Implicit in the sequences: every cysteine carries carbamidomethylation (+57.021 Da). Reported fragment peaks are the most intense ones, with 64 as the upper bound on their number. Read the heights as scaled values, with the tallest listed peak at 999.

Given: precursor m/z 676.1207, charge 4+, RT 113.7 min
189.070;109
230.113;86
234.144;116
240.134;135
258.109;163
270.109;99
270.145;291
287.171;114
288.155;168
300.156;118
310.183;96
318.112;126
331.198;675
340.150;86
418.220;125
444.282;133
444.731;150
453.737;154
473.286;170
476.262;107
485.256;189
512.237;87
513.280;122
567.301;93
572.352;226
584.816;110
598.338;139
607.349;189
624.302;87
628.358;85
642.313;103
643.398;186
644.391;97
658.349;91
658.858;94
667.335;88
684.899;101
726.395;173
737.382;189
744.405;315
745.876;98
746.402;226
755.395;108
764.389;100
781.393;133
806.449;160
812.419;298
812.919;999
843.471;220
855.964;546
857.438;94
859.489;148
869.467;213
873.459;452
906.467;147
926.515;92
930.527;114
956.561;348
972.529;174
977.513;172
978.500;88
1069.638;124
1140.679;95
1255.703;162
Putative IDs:
* APALSLHESAVGAELDAILVHYLPSK (0.99)
Mods: none
Calculated mass: 2700.4487 Da
Precursor error: +1.9 ppm
Share of listed intensity explained: 41%
Bonds covered: 15 of 25
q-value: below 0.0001
Organism: Myxococcus xanthus
Precursor neutral mass: 2700.454 Da
Residues the ladder does not order: A1-A3, L4-S9, V11-G12, A13-E14, S25-K26
What each peak is:
  234.144 y2
  331.198 y3
  444.282 y4
  607.349 y5
  744.405 y6
  843.471 y7
  956.561 y8
  1069.638 y9
  1140.679 y10
  1255.703 y11
  628.358 y11(2+)
  684.899 y12(2+)
  240.134 b3
  906.467 b9
  453.737 b9(2+)
  977.513 b10
  567.301 b12(2+)
  667.335 b14(2+)
  781.393 b16(2+)
  873.459 b18(2+)
  726.395 y6-18
  444.731 b9-18(2+)
  258.109 GAE internal
  300.156 LDA internal
  513.280 LVHY internal

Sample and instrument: Sample source (organism): Myxococcus xanthus DK 1622. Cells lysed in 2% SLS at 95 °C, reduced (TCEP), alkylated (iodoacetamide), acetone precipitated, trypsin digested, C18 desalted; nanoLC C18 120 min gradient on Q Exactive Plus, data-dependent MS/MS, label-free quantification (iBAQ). Sample conditions: strain: DK1622 derivative. Digestion enzyme: trypsin.